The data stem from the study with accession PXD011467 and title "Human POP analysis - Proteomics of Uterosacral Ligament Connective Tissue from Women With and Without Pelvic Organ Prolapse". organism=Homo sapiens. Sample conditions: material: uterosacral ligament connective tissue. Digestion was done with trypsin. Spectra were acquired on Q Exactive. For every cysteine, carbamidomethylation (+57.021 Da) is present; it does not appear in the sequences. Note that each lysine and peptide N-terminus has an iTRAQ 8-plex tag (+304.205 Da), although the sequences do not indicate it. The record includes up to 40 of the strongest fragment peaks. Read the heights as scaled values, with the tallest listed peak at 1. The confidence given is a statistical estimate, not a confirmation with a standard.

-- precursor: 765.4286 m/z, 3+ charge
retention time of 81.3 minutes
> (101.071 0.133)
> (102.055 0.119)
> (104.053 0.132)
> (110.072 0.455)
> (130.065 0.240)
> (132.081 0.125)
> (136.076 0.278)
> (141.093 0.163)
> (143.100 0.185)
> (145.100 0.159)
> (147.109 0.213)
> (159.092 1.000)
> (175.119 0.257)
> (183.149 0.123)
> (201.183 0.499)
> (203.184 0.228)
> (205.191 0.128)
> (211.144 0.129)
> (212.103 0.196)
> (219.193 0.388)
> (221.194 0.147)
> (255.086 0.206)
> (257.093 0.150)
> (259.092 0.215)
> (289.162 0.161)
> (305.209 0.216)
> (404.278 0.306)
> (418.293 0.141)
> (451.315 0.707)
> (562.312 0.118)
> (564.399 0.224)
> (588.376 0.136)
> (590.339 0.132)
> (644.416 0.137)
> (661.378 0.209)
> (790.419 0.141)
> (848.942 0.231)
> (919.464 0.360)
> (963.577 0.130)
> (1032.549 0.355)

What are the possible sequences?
{"QEVEELWIGLNDLK": "secure"}

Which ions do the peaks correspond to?
101.07 immonium Q
102.06 immonium E
159.09 immonium W
305.21 whole tag
451.32 y(1)
562.31 b(2)
564.40 y(2)
661.38 b(3)
790.42 b(4)
919.46 b(5)
963.58 y(6)
1032.55 b(6)

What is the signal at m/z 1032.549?
m/z 1032.549 corresponds to b(6), i.e. the first 6 residues (QEVEEL), charge 1+.

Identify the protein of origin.
C-type mannose receptor 2 (MRC2, Q9UBG0), residues 435 to 448.

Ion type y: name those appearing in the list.
y1, y2 and y6.